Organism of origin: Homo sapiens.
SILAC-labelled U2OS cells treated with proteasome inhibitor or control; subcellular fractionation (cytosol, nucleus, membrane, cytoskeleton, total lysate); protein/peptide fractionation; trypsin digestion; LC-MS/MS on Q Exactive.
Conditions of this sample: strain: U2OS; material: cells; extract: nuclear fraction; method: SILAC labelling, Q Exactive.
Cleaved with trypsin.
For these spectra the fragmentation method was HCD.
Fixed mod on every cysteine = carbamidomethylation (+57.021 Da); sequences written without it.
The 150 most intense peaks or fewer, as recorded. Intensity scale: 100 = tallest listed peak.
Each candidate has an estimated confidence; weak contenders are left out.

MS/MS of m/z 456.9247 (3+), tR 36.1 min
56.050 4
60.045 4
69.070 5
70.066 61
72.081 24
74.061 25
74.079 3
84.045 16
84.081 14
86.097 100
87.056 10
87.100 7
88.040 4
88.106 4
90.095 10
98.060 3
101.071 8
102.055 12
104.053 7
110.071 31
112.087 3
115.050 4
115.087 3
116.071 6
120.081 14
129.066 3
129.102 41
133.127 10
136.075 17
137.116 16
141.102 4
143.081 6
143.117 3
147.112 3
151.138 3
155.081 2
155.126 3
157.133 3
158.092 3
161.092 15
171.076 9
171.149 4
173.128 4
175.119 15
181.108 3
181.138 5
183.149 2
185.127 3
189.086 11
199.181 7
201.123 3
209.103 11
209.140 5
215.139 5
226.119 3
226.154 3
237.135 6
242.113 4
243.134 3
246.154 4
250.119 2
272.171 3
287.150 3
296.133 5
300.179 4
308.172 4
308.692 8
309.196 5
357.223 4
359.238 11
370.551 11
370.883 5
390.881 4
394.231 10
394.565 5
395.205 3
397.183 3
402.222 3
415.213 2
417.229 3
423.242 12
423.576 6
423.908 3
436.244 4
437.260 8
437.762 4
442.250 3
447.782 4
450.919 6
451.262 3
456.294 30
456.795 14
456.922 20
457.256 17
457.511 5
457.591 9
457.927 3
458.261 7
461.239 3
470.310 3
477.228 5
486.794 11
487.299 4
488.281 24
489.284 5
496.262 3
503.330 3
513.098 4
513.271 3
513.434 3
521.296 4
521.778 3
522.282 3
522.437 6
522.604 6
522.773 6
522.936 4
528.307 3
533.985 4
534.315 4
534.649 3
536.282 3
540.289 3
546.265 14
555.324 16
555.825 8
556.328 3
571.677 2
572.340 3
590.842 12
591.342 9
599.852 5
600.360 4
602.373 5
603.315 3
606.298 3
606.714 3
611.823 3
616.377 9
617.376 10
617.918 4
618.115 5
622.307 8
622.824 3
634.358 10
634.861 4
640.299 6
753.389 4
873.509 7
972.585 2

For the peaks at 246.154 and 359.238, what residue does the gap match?
The match is leucine or isoleucine (L/I): gap 113.084, residue mass 113.084.

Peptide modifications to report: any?
No, there is none to report.

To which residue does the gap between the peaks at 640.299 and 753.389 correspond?
Observed 113.090, residue mass 113.084, matched to leucine or isoleucine (L/I).

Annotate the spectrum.
y1 +R at 175.119; y2 +A at 246.154; y3 +L at 359.238; y4 +E at 488.281; y5 +K at 616.377; y5++ at 308.692; y8 +SGI at 873.509; y8++ at 437.260; y9 +V at 972.585; y9++ at 486.794; y10++ +H at 555.324; y10+++ at 370.551; y11++ +A at 590.842; y11+++ at 394.231; y12++ +S at 634.358; y12+++ at 423.242; b2 +TS at 189.086; b4 +AH at 397.183; b7 +VSG at 640.299; b8 +I at 753.389; y1-NH3 at 158.092; y5-NH3++ at 300.179; b2-H2O at 171.076; b3-H2O at 242.113; a1 at 74.061; a2 at 161.092; precursor-H2O+++ at 450.919; precursor+++ at 456.922; LA-CO internal at 157.133; AH-CO internal at 181.108; LA internal at 185.127; AH internal at 209.103; HV-CO internal at 209.140; EL-CO internal at 215.139; HV internal at 237.135; EL internal at 243.134; SAH internal at 296.133; AHV internal at 308.172; SAHV internal at 395.205; immonium S at 60.045; immonium V at 72.081; immonium E-H2O at 84.045; immonium K-NH3 at 84.081; immonium L/I at 86.097; immonium E at 102.055; immonium H at 110.071; immonium R-NH3 at 112.087; immonium L/I isotope at 87.100; y5++ isotope at 309.196; y10+++ isotope at 370.883; y11+++ isotope at 394.565; y12+++ isotope at 423.576; y12+++ 2nd isotope at 423.908; y8++ isotope at 437.762; precursor+++ isotope at 457.256; precursor+++ 2nd isotope at 457.591; precursor+++ 3rd isotope at 457.927; y9++ isotope at 487.299; y4 isotope at 489.284; y10++ isotope at 555.825; y10++ 2nd isotope at 556.328; y11++ isotope at 591.342; y12++ isotope at 634.861

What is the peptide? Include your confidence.
TSAHVSGIKELAR (99%)